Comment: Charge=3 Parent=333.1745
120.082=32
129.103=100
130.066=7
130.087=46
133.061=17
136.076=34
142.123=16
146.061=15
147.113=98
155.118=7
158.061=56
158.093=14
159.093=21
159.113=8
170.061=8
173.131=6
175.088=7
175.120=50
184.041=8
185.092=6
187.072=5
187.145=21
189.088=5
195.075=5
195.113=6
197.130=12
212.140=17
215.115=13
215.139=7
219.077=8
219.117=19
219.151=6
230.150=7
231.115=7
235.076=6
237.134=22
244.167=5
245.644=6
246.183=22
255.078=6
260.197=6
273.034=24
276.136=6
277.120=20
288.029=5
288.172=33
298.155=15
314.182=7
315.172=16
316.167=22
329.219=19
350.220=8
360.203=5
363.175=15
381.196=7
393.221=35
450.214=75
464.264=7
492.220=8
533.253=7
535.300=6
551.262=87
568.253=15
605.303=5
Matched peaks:
m/z 147.11: y_1 +K
m/z 246.18: y_2 +V
m/z 393.22: y_3 +M(+15.99)
m/z 276.14: b_2 +KM(+15.99)
m/z 363.18: b_3 +S
m/z 492.22: b_4 +E
m/z 605.30: b_5 +I
m/z 129.10: y_1-H2O
m/z 130.09: y_1-NH3
m/z 329.22: y_3-CH4SO
m/z 212.14: b_2-CH4SO
Leading candidate: KM(+15.99)SEIM(+15.99)VK
Confidence: very high
Formula: C41H76N10O14S2; Calculated monoisotopic mass: 996.4984 Da; Mass error: +3.3 ppm; Intensity explained: 30%; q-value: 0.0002; Neutral mass: 996.502 Da; Order not shown by the fragments: K1-M2

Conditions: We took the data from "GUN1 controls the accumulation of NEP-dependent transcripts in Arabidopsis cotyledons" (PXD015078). The sample comes from Arabidopsis thaliana. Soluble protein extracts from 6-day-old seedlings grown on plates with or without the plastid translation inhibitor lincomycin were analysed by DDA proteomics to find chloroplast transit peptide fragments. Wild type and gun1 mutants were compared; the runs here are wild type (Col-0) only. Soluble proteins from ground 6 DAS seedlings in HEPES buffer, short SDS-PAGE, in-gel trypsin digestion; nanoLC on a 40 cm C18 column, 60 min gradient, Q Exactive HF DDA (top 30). Sample conditions: strain: Col-0; genotype: wild type; material: seedlings (cotyledons); treatment: lincomycin; time: 6 days after sowing; extract: soluble protein fraction. The enzyme used for digestion was trypsin.